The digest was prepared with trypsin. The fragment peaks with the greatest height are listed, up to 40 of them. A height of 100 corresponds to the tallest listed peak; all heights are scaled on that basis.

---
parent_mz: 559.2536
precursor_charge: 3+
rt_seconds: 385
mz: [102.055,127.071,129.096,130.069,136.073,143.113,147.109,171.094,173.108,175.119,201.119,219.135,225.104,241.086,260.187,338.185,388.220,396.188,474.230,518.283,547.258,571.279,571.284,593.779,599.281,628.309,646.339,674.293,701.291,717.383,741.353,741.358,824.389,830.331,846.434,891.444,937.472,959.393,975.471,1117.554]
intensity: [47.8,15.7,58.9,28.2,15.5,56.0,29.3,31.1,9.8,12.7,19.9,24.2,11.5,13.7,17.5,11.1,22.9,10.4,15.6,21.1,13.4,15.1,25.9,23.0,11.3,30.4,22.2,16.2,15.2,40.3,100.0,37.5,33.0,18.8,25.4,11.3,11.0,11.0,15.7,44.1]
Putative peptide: LSHM(ox)SEEEAQEELK (high, 90%)
Monoisotopic mass: 1674.7407 Da; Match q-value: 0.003; Precursor neutral mass: 1674.739 Da; Order taken from the database: L1-H3, M4-E6, E11-K14
Fragment matches: 518.283 [y4+], 646.339 [y5+], 717.383 [y6+], 846.434 [y7+], 975.471 [y8+], 338.185 [b3+], 701.291 [b6+], 830.331 [b7+], 959.393 [b8+], 102.055 [E immonium]